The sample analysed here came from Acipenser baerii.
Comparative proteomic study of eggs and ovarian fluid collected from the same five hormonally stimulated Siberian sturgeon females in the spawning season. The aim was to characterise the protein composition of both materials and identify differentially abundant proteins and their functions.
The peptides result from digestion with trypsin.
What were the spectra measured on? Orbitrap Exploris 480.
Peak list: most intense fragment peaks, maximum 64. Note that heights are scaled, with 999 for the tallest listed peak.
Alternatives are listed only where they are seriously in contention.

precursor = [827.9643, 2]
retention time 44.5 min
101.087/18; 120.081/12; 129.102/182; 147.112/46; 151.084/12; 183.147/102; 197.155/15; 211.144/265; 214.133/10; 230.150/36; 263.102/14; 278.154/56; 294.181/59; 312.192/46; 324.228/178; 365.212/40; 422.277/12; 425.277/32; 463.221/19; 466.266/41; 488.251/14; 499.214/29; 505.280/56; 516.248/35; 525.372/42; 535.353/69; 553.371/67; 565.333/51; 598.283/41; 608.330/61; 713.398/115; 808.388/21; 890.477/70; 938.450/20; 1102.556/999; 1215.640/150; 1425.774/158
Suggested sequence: KTPLLPDSAQVNIMK
Reliability: 50%
Next best: KTPILPDSAQVNIMK (50%)
Precursor neutral mass: 1653.914 Da
Annotation (top candidate): {"y10+": 1102.556, "int. PL": 211.144, "y1-H2O+": 129.102, "int. PLL": 324.228, "y13+": 1425.774, "y11+": 1215.640, "y13++": 713.398, "int. PL-CO": 183.147, "y8+": 890.477, "b5+": 553.371, "int. TPL-H2O": 294.181, "y4+": 505.280, "y2+": 278.154, "y1+": 147.112, "int. TPL": 312.192, "a5+": 525.372, "int. PDSAQV": 598.283, "b2+": 230.150, "int. TPLL": 425.277, "int. PDSAQ": 499.214, "y4-NH3+": 488.251, "b4-H2O+": 422.277}